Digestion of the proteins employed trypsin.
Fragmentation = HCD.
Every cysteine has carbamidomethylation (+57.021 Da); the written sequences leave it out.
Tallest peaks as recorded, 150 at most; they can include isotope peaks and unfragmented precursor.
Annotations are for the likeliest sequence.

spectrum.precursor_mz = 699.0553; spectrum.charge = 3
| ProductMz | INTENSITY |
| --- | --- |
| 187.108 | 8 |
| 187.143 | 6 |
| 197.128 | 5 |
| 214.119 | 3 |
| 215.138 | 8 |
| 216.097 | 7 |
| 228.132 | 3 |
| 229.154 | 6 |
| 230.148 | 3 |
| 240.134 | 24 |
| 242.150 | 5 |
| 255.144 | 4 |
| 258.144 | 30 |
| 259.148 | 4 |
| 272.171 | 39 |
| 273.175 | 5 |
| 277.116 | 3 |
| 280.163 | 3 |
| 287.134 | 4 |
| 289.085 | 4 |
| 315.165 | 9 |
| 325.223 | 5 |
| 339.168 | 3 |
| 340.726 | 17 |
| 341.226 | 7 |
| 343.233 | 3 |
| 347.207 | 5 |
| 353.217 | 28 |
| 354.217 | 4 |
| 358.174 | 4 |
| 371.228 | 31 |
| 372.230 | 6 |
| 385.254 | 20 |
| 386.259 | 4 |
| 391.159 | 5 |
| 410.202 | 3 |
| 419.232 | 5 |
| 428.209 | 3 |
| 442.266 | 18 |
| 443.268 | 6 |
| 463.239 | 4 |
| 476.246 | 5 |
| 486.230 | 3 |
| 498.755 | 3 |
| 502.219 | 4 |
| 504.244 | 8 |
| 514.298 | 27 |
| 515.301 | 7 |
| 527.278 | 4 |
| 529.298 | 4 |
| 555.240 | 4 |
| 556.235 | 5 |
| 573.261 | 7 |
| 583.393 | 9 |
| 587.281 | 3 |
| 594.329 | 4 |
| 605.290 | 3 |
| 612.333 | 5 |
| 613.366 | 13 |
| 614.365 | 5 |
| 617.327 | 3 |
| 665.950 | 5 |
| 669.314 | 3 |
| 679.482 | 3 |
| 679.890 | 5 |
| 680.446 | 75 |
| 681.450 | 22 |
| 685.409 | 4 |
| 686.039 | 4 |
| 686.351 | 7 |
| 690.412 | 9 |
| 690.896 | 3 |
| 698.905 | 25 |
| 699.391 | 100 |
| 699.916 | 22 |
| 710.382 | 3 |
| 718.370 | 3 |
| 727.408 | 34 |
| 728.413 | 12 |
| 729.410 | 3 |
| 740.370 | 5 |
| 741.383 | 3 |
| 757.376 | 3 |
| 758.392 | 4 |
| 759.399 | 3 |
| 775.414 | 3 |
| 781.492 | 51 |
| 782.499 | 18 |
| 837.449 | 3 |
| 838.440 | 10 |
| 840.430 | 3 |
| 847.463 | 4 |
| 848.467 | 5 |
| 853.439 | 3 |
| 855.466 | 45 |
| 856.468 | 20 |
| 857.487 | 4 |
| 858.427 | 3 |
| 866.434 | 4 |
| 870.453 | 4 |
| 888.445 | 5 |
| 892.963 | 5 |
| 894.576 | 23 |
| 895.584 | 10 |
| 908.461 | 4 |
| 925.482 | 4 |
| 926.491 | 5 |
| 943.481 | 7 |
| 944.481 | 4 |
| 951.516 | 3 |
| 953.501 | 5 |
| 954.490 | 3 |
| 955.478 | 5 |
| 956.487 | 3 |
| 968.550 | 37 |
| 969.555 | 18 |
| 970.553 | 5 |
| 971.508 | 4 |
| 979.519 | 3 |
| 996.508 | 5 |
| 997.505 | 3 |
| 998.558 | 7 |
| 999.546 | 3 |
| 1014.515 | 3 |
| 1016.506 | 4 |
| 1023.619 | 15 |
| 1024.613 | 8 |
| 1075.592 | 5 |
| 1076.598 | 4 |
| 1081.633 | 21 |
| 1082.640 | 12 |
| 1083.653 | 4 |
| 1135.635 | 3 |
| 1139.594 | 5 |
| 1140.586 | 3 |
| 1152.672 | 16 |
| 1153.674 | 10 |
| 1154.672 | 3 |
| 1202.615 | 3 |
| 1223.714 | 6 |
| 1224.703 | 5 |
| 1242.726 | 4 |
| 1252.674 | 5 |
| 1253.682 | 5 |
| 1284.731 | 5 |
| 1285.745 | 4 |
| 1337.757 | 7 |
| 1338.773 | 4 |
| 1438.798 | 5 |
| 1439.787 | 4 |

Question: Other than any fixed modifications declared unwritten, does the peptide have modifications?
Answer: Yes, this peptide carries carbamylation on the N-terminus.

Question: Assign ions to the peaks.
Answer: 855.466 y7 | 272.171 y2 | 968.550 y8 | 727.408 y6 | 371.228 b3 | 258.144 b2 | 353.217 b3-H2O | 514.298 y4 | 240.134 b2-H2O | 1081.633 y9 | 385.254 y3 | 856.468 y7 iso1 | 969.555 y8 iso1 | 442.266 b4 | 1152.672 y10 | 613.366 y5 | 1082.640 y9 iso1 | 728.413 y6 iso1 | 1153.674 y10 iso1 | 838.440 y7-NH3 | 215.138 int(TL) | 943.481 b9 | 216.097 int(SQ) | 515.301 y4 iso1 | 1337.757 y12 | 1223.714 y11 | 187.143 int(TL-CO) | 372.230 b3 iso1 | 443.268 b4 iso1 | 197.128 int(TL-H2O) | 614.365 y5 iso1 | 970.553 y8 iso2 | 273.175 y2 iso1 | 996.508 b10-H2O | 1438.798 y13 | 242.150 int(LQ) | 419.232 y7-H2O++ | 259.148 b2 iso1 | 1083.653 y9 iso2 | 287.134 int(ASQ) | 944.481 b9 iso1 | 529.298 b5 | 386.259 y3 iso1 | 255.144 y2-NH3 | 358.174 int(TNAA) | 343.233 a3 | 997.505 b10-H2O iso1 | 214.119 int(NV) | 1154.672 y10 iso2 | 230.148 a2 | 951.516 y8-NH3 | 1014.515 b10 | 710.382 y6-NH3 | 729.410 y6 iso2 | 775.414 y14-NH3++ | 1135.635 y10-NH3 | 837.449 y7-H2O | 741.383 b7-NH3

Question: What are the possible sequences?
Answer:
1. [+43.0058]-LTLASQTNAALLQNVELPR	near certain, 99%

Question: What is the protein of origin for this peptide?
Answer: Nuclear receptor coactivator 6 (NCOA6, Q14686), residues 1354 to 1372.

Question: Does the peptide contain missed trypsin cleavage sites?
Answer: Missed sites: 0.

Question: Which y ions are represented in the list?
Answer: y2, y3, y4, y5, y6, y7, y8, y9, y10, y11, y12 and y13.